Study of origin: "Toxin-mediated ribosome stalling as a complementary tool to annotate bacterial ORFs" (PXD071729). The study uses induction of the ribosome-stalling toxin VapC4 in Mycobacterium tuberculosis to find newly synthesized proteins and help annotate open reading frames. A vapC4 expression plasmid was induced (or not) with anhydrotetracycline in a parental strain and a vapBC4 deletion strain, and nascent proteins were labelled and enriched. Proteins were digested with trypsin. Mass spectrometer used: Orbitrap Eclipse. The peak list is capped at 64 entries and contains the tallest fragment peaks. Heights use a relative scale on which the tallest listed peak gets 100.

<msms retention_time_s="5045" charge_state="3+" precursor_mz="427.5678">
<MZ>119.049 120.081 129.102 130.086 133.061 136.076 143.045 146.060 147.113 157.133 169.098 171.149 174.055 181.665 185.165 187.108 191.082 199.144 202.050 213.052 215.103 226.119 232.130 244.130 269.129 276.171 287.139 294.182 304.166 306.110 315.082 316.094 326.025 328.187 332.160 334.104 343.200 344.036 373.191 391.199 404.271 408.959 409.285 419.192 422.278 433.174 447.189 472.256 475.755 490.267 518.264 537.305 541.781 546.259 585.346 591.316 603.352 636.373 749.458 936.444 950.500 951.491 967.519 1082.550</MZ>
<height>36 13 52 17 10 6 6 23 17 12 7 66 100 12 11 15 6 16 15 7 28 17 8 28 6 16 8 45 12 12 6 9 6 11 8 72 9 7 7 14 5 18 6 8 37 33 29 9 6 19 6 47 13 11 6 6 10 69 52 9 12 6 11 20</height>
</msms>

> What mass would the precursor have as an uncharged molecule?
With 1.00728 as the proton mass, (m/z − 1.00728) × 3 = 1279.682 Da.

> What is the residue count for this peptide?
10 amino acid residues.

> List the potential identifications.
#1 VVDW[Dioxidation]LVDKFK - 90%

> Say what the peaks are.
  120.081 F immonium
  129.102 y1-H2O
  130.086 y1-NH3
  147.113 y1
  171.149 a2
  199.144 b2
  276.171 y2-H2O
  294.182 y2
  328.187 int(LVD)
  343.200 int(VDK)
  391.199 int(DKF)
  422.278 y3
  433.174 int(VDW[Dioxidation])
  447.189 int(DW[Dioxidation]L)
  475.755 y7-NH3(2+)
  490.267 int(VDKF)
  537.305 y4
  541.781 y8(2+)
  546.259 int(VDW[Dioxidation]L)
  591.316 y9(2+)
  636.373 y5
  749.458 y6
  950.500 y7-NH3
  967.519 y7
  1082.550 y8

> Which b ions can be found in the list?
b2.